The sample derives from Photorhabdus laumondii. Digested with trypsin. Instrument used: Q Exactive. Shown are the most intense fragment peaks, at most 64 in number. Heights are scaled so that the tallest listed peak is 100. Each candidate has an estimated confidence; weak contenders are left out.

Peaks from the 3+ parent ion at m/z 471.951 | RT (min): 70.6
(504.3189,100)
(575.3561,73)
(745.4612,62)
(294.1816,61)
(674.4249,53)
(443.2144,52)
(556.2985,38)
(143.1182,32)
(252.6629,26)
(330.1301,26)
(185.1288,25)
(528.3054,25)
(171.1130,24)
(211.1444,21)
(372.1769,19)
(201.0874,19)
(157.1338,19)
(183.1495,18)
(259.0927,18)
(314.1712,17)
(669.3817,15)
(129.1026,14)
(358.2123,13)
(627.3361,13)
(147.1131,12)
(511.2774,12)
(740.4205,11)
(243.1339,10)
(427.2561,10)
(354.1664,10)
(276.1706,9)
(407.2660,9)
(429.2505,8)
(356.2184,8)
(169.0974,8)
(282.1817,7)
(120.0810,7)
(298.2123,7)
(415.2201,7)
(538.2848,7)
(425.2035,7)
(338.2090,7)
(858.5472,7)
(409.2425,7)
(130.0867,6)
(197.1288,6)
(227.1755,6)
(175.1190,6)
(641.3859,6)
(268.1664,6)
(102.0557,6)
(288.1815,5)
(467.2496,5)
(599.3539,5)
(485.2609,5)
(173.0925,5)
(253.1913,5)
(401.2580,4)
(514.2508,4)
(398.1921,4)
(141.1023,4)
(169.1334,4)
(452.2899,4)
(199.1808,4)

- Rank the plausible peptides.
  LAEELLAVAPIFK (prob. 0.99)

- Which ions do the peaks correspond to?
  y1 = 147.1131; y2 = 294.1816; y3 = 407.2660; y4 = 504.3189; y4++ = 252.6629; y5 = 575.3561; y5++ = 288.1815; y6 = 674.4249; y7 = 745.4612; y8 = 858.5472; b2 = 185.1288; b3 = 314.1712; b4 = 443.2144; b5 = 556.2985; b6 = 669.3817; b7 = 740.4205; y1-H2O = 129.1026; y1-NH3 = 130.0867; y2-H2O = 276.1706; b4-H2O = 425.2035; b5-H2O = 538.2848; a2 = 157.1338; a4 = 415.2201; a5 = 528.3054; a6 = 641.3859; int AP-CO = 141.1023; int AV-CO = 143.1182; int AP = 169.0974; int AV = 171.1130; int AE-CO = 173.0925; int PI-CO = 183.1495; int LL-CO = 199.1808; int AE = 201.0874; int PI = 211.1444; int LL = 227.1755; int EL = 243.1339; int EE = 259.0927; int VAP = 268.1664; int API = 282.1817; int LLA = 298.2123; int AEE = 330.1301; int ELL-H2O = 338.2090; int EEL-H2O = 354.1664; int ELL = 356.2184; int PIF = 358.2123; int EEL = 372.1769; int ELLA = 427.2561; int APIF = 429.2505; int EELL = 485.2609; imm E = 102.0557; imm F = 120.0810

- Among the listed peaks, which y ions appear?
  y1, y2, y3, y4, y5, y6, y7 and y8.

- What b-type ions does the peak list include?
  b2, b3, b4, b5, b6 and b7.

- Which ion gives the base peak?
  m/z 504.3189 is due to y4, that is, the last 4 residues (PIFK), charge 1+.

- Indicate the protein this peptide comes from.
  Stringent starvation protein A (sspA, A0A6L9JJN5), residues 132 to 144.